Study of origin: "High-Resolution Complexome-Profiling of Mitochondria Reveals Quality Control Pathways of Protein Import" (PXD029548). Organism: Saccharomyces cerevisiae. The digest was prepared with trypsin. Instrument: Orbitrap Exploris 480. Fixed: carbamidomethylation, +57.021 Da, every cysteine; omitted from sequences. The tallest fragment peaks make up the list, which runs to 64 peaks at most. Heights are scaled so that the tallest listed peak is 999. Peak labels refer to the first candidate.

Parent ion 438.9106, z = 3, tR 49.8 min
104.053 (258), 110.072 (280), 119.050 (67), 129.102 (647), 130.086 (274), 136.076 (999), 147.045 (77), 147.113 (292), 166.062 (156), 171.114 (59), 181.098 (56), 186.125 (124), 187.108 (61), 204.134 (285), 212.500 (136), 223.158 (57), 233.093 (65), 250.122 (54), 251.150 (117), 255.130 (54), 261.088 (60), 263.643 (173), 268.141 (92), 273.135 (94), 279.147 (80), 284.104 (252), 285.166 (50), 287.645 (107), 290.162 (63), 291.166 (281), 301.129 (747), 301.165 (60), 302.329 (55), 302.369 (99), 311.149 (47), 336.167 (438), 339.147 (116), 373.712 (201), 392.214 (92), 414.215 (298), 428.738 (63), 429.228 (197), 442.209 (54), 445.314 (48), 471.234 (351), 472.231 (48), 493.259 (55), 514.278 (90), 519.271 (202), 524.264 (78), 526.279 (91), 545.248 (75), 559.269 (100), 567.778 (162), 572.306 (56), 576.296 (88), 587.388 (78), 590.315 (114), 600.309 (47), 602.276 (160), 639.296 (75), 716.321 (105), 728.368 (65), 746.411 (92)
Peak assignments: y1 +K 147.113; y4 +GLK 445.314; y4^2 223.158; y6 +AA 587.388; b1 +[Formyl]-H 166.062; b2 +I 279.147; b3 +Y 442.209; y1-H2O 129.102; y1-NH3 130.086; b11-NH3^2 576.296; a2 251.150; a3 414.215; H immonium 110.072; Y immonium 136.076
Peptide candidates: {"[Formyl]-HIYQSAAAGLKK": 0.45, "HIYQS[Formyl]AAAGLKK": 0.10}
Same sequence; the site is what is uncertain.
Precursor neutral mass: 1313.710 Da